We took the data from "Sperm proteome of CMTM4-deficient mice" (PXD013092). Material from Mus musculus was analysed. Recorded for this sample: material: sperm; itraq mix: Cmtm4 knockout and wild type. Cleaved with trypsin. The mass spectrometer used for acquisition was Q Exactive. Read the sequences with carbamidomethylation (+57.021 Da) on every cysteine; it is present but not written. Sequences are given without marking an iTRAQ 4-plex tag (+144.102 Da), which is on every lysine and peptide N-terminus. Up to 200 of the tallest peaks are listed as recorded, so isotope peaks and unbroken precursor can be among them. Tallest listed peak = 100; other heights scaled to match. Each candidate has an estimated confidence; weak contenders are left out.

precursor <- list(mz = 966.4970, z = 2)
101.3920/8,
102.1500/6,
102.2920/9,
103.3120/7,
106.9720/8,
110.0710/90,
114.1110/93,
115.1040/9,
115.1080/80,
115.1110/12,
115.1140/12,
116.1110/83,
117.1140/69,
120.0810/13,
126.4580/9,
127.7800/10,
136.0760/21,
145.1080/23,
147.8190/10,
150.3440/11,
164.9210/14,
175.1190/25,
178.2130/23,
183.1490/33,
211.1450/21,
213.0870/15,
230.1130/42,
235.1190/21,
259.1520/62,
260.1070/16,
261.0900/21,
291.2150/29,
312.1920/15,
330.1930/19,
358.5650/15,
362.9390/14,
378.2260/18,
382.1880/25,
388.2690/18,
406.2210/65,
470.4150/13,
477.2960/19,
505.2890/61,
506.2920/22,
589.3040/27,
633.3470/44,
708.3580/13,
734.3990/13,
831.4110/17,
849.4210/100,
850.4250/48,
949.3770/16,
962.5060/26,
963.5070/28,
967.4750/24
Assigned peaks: y5 at 589.30, b1 +N at 259.15, b2 +F at 406.22, b3 +V at 505.29, b4 +Q at 633.35, b5 +T at 734.40, b6 +D at 849.42, b7 +L at 962.51, y2-H2O at 260.11, y2-NH3 at 261.09, b6-H2O at 831.41, a2 at 378.23, a3 at 477.30, internal-LP-CO at 183.15, internal-LP at 211.15, internal-QT at 230.11, internal-HP at 235.12, internal-PLT at 312.19, internal-PFH at 382.19, immonium H at 110.07, immonium F at 120.08, whole tag at 145.11, tag reporter at 114.11, tag reporter at 115.10, tag reporter at 115.11, tag reporter at 115.11, tag reporter at 115.11, tag reporter at 116.11, tag reporter at 117.11, b3 isotope at 506.29, b6 isotope at 850.43, b7 isotope at 963.51
Rank 1: NFVQTDLPFHPLTQM
ID confidence: 0.99
PTMs: only the fixed ones
Calculated mass: 1930.9733 Da
Share of listed intensity explained: 78%
Bonds covered: 8 of 14
Protein: Sortilin (Sort1, Q6PHU5)
Species: Mus musculus
Neutral mass: 1930.979 Da
Cleavage: one end was not made by the enzyme
Order not fixed by the main ion series: P8-H10, P11-M15